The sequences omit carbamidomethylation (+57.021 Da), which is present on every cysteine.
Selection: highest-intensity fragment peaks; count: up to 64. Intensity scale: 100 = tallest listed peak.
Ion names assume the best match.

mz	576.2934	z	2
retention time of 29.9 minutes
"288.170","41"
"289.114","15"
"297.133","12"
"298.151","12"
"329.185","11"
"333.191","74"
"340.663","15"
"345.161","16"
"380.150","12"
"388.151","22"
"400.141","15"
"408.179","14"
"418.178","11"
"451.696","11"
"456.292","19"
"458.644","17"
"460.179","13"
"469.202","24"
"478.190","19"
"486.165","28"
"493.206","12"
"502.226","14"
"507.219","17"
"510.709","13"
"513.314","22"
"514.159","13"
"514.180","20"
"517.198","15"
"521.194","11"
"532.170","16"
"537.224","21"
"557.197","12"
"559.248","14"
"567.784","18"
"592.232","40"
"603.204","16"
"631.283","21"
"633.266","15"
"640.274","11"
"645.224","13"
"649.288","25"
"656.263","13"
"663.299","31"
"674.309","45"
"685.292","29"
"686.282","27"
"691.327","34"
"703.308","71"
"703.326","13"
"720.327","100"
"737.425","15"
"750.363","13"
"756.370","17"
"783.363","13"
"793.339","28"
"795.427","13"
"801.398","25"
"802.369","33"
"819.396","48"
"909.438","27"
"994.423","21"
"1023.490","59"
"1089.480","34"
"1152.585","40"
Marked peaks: 333.191 [y2+] | 909.438 [y8+] | 1023.490 [y9+] | 502.226 [b5+] | 649.288 [b6+] | 720.327 [b7+] | 819.396 [b8+] | 631.283 [b6-H2O+] | 703.308 [b7-NH3+] | 801.398 [b8-H2O+] | 802.369 [b8-NH3+] | 567.784 [precursor-NH3++]
First choice: KNDGSFAVWK 0.99
Molecular formula: C53H78N14O15
Cleavages seen: 6 of 9
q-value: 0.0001
Precursor neutral mass: 1150.572 Da
Stretches of unproven order: D3-S5, W9-K10

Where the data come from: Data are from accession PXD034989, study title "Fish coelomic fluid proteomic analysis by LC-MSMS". The protein sample was treated with trypsin for digestion. Run on timsTOF Pro.